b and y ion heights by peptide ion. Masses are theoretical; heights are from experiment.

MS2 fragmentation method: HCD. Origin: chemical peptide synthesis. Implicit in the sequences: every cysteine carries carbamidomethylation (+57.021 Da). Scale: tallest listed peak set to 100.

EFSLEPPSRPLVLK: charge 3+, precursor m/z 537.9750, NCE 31
pk 147.113 5 y1, pk 260.197 4 y2, pk 277.118 2 b2, pk 359.265 1 y3, pk 364.150 1 b3
pk 455.298 8 y8²⁺, pk 477.234 1 b4, pk 503.824 100 y9²⁺, pk 568.345 20 y10²⁺, pk 569.402 1 y5
pk 624.887 7 y11²⁺, pk 668.403 22 y12²⁺, pk 741.938 1 y13²⁺, pk 812.535 1 y7, pk 909.588 8 y8
pk 1006.641 9 y9, pk 1135.683 1 y10

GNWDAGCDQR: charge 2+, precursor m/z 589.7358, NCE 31
pk 172.072 18 b2, pk 175.119 19 y1, pk 303.178 48 y2, pk 358.151 7 b3, pk 418.204 10 y3
pk 473.178 8 b4, pk 504.204 15 y8²⁺, pk 544.215 6 b5, pk 578.235 15 y4, pk 635.257 82 y5
pk 706.294 93 y6, pk 821.321 100 y7, pk 1007.400 22 y8

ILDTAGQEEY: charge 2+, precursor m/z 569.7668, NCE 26
pk 182.081 100 y1, pk 227.175 12 b2, pk 311.124 6 y2, pk 342.202 10 b3, pk 440.166 5 y3
pk 443.250 9 b4, pk 514.287 14 b5, pk 571.309 4 b6, pk 699.367 15 b7, pk 828.410 25 b8
pk 957.452 21 b9

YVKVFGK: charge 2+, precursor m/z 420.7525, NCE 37
pk 147.113 22 y1, pk 204.134 50 y2, pk 263.139 5 b2, pk 289.687 2 y5²⁺, pk 339.221 2 y6²⁺
pk 351.203 100 y3, pk 391.234 1 b3, pk 450.271 43 y4, pk 490.302 5 b4, pk 578.366 35 y5
pk 637.371 1 b5, pk 677.434 11 y6, pk 694.392 1 b6

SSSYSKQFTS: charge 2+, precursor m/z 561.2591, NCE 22
pk 106.050 17 y1, pk 175.071 33 b2, pk 207.098 49 y2, pk 262.103 13 b3, pk 354.166 7 y3
pk 384.680 3 b7²⁺, pk 425.167 19 b4, pk 430.711 5 y7²⁺, pk 458.214 11 b8²⁺, pk 474.227 27 y8²⁺
pk 482.225 9 y4, pk 508.738 84 b9²⁺, pk 512.199 8 b5, pk 517.743 8 y9²⁺, pk 610.320 14 y5
pk 640.294 4 b6, pk 697.352 100 y6, pk 768.352 19 b7, pk 860.415 33 y7, pk 915.421 61 b8
pk 947.447 39 y8, pk 1016.468 16 b9, pk 1034.479 1 y9

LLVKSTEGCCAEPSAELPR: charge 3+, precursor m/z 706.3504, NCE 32
pk 175.119 11 y1, pk 227.175 20 b2, pk 272.172 14 y2, pk 326.244 3 b3, pk 385.214 28 y7²⁺
pk 385.256 4 y3, pk 494.760 4 b9²⁺, pk 514.298 7 y4, pk 585.336 8 y5, pk 672.367 15 y6
pk 766.858 7 b14²⁺, pk 769.420 100 y7, pk 898.463 15 y8, pk 969.500 8 y9, pk 988.513 7 b9
pk 1129.531 4 y10, pk 1348.624 5 b12

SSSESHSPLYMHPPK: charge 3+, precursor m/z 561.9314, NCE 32
pk 147.113 6 y1, pk 175.071 27 b2, pk 239.642 2 y4²⁺, pk 244.166 16 y2, pk 262.103 1 b3
pk 305.163 2 y5²⁺, pk 308.122 1 b6²⁺, pk 341.218 100 y3, pk 351.638 2 b7²⁺, pk 386.694 4 y6²⁺
pk 400.164 1 b8²⁺, pk 456.707 1 b9²⁺, pk 478.277 9 y4, pk 491.763 8 y8²⁺, pk 535.279 5 y9²⁺
pk 538.238 1 b10²⁺, pk 603.808 6 y10²⁺, pk 609.318 7 y5, pk 615.237 6 b6, pk 647.324 12 y11²⁺
pk 672.288 3 b12²⁺, pk 702.269 7 b7, pk 711.845 8 y12²⁺, pk 755.361 48 y13²⁺, pk 769.341 1 b14²⁺
pk 772.381 19 y6, pk 798.877 17 y14²⁺, pk 885.465 3 y7, pk 912.406 6 b9, pk 982.518 25 y8
pk 1069.550 12 y9, pk 1075.469 4 b10, pk 1206.510 5 b11, pk 1293.641 1 y11

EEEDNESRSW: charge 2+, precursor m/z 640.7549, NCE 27
pk 205.097 24 y1, pk 259.092 31 b2, pk 292.129 38 y2, pk 388.135 5 b3, pk 389.678 1 y6²⁺
pk 447.191 1 y7²⁺, pk 448.230 28 y3, pk 511.712 6 y8²⁺, pk 535.262 100 y4, pk 538.710 1 b9²⁺
pk 576.234 2 y9²⁺, pk 617.205 2 b5, pk 664.305 54 y5, pk 746.247 3 b6, pk 778.348 54 y6
pk 893.375 67 y7, pk 989.381 11 b8, pk 1022.417 80 y8, pk 1076.413 10 b9, pk 1151.460 3 y9

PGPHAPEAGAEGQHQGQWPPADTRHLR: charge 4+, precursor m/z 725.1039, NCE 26
pk 175.119 21 y1, pk 341.709 100 y5²⁺, pk 389.193 20 b4, pk 460.230 56 b5, pk 531.794 24 y9²⁺
pk 566.957 18 y14³⁺, pk 624.833 10 y10²⁺, pk 628.651 26 y16³⁺, pk 668.805 24 b14²⁺, pk 717.373 45 y12²⁺
pk 732.834 26 b15²⁺, pk 738.030 11 y20³⁺, pk 781.403 23 y13²⁺, pk 813.395 93 y22³⁺, pk 814.384 30 b9
pk 837.074 14 y23³⁺, pk 849.932 33 y14²⁺, pk 885.421 11 b10, pk 918.414 16 b18²⁺, pk 942.472 17 y16²⁺
pk 1014.464 12 b11, pk 1108.499 45 b22²⁺, pk 1171.063 13 y21²⁺

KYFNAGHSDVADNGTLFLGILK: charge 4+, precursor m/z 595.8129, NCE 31
pk 147.113 41 y1, pk 187.144 14 y3²⁺, pk 260.197 55 y2, pk 292.166 4 b2, pk 345.731 9 y6²⁺
pk 373.281 5 y3, pk 402.273 7 y7²⁺, pk 409.701 7 b7²⁺, pk 430.302 46 y4, pk 453.217 4 b8²⁺
pk 492.888 5 b14³⁺, pk 510.730 22 b9²⁺, pk 526.571 6 b15³⁺, pk 543.386 63 y5, pk 560.265 29 b10²⁺
pk 624.314 9 b5, pk 653.297 53 b12²⁺, pk 681.336 5 b6, pk 690.455 100 y6, pk 710.318 12 b13²⁺
pk 738.829 33 b14²⁺, pk 745.380 7 b21³⁺, pk 789.353 15 b15²⁺, pk 803.539 54 y7, pk 904.587 7 y8